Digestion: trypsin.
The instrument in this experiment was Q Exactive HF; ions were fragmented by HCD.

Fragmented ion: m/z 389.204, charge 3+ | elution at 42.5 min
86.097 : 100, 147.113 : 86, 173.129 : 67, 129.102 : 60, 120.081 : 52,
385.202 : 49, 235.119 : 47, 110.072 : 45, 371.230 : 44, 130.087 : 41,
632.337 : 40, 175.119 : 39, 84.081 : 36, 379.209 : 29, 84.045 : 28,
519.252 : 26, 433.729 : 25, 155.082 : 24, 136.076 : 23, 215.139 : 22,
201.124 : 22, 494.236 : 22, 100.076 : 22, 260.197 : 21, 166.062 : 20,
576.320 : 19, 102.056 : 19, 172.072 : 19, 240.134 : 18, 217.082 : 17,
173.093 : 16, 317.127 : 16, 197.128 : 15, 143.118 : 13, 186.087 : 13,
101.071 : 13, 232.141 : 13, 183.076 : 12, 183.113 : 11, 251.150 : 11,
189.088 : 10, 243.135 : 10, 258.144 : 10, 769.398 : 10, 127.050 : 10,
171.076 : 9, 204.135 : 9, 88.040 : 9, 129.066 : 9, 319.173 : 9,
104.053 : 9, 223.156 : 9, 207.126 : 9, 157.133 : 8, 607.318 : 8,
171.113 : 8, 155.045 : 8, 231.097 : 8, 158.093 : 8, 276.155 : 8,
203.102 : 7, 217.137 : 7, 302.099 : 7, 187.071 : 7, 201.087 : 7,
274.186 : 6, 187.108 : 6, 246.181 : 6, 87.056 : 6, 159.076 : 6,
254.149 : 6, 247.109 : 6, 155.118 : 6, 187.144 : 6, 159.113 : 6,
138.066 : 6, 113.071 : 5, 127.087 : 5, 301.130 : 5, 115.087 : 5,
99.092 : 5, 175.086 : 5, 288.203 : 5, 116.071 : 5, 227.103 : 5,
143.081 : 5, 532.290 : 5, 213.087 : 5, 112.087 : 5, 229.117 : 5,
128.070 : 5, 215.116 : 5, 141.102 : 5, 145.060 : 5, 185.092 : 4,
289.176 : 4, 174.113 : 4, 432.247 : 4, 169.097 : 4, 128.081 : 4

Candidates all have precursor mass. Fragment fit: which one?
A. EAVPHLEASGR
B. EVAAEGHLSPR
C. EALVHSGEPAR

Option A.

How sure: near certain
Fragment ions:
- y1, 175.119
- y2, 232.141
- y3, 319.173
- y5, 519.252
- y6, 632.337
- y7, 769.398
- y7++, 385.202
- y8++, 433.729
- b2, 201.087
- y1-NH3, 158.093
- y2-NH3, 215.116
- b2-H2O, 183.076
- a1, 102.056
- a2, 173.093
- immonium E-H2O, 84.045
- immonium L/I, 86.097
- immonium H, 110.072
- immonium R-NH3, 112.087